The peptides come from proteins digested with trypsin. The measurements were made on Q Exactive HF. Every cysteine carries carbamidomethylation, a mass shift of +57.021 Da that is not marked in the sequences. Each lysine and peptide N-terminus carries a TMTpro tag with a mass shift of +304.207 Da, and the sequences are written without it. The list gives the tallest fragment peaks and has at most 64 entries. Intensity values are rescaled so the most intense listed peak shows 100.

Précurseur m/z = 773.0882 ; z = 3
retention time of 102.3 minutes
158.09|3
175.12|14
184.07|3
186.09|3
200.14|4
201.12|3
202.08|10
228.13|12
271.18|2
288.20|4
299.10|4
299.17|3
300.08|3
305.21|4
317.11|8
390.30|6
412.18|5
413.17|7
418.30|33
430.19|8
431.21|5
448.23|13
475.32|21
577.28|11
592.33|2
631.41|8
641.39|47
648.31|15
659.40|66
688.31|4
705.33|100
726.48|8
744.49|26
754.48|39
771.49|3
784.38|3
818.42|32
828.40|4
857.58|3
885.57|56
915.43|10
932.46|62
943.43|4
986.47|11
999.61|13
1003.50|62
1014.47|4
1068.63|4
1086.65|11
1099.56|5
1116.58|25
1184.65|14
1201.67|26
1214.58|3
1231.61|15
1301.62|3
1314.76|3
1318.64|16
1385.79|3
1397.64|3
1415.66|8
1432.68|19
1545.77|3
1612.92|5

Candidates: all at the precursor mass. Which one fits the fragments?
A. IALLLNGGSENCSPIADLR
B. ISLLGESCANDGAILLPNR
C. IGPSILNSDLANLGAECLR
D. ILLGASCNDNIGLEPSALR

C. Series b and y, matched ions: 4 for A, 2 for B, 24 for C and 4 for D.

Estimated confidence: 99%
Assignments: {"175.12": "y1", "288.20": "y2", "448.23": "y3", "577.28": "y4", "648.31": "y5", "705.33": "y6", "818.42": "y7", "932.46": "y8", "1003.50": "y9", "1116.58": "y10", "1231.61": "y11", "1318.64": "y12", "1432.68": "y13", "1545.77": "y14", "418.30": "b1", "475.32": "b2", "659.40": "b4", "885.57": "b6", "999.61": "b7", "1086.65": "b8", "1201.67": "b9", "1314.76": "b10", "1385.79": "b11", "1612.92": "b13", "158.09": "y1-NH3", "271.18": "y2-NH3", "431.21": "y3-NH3", "688.31": "y6-NH3", "915.43": "y8-NH3", "986.47": "y9-NH3", "1099.56": "y10-NH3", "1214.58": "y11-NH3", "1301.62": "y12-NH3", "1415.66": "y13-NH3", "641.39": "b4-H2O", "754.48": "b5-H2O", "1068.63": "b8-H2O", "1184.65": "b9-NH3", "390.30": "a1", "631.41": "a4", "857.58": "a6", "184.07": "int. NS-H2O", "186.09": "int. AN", "200.14": "int. LN-CO", "201.12": "int. SI", "202.08": "int. NS", "228.13": "int. LN", "299.10": "int. NSD-H2O", "299.17": "int. LAN", "317.11": "int. NSD", "430.19": "int. LNSD", "305.21": "tag ion"}